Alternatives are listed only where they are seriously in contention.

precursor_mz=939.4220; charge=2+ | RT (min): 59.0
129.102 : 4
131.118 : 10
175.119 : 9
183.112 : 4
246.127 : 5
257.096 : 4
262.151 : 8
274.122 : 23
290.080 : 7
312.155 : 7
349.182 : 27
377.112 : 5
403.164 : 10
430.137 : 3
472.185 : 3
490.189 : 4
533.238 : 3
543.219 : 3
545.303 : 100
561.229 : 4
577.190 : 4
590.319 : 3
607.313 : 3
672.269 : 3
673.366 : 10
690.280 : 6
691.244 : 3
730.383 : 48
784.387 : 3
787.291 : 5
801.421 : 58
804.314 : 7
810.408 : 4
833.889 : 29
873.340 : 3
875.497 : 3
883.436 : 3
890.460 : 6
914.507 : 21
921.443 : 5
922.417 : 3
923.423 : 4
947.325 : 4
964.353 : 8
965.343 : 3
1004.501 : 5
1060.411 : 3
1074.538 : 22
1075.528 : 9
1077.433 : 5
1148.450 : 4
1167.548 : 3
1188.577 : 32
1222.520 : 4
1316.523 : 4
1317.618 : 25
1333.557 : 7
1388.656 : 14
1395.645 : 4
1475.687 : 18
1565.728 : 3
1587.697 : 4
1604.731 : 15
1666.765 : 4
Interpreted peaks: 175.12 -> y1+ +R, 262.15 -> y2+ +S, 349.18 -> y3+ +S, 545.30 -> y5+ +PV, 673.37 -> y6+ +Q, 730.38 -> y7+ +G, 801.42 -> y8+ +A, 914.51 -> y9+ +I, 1074.54 -> y10+ +C(+57.02), 1188.58 -> y11+ +N, 1317.62 -> y12+ +E, 1388.66 -> y13+ +A, 1475.69 -> y14+ +S, 1604.73 -> y15+ +E, 274.12 -> b2+ +LC(+57.02), 403.16 -> b3+ +E, 561.23 -> b5+ +SA, 690.28 -> b6+ +E, 804.31 -> b7+ +N, 964.35 -> b8+ +C(+57.02), 1077.43 -> b9+ +I, 1333.56 -> b12+ +AGQ, 784.39 -> y8-NH3+, 1587.70 -> y15-NH3+, 472.19 -> b4-H2O+, 543.22 -> b5-H2O+, 672.27 -> b6-H2O+, 787.29 -> b7-NH3+, 947.33 -> b8-NH3+, 1060.41 -> b9-NH3+, 1316.52 -> b12-NH3+, 246.13 -> a2+, 533.24 -> a5+, 290.08 -> internal C(+57.02)E, 377.11 -> internal C(+57.02)ES
Matches: {"LC(+57.02)ESAENC(+57.02)IAGQPVSSR": 0.90}
Mods: carbamidomethylation on C2 and carbamidomethylation on C8
Monoisotopic mass: 1876.8407 Da
Precursor mass error: -6.0 ppm
Bond coverage: 14 of 16
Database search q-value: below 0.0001

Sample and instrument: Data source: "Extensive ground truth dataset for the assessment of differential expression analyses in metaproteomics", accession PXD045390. Proteins were cut into peptides with trypsin. Instrument: Orbitrap Exploris 480 (fragmentation by HCD).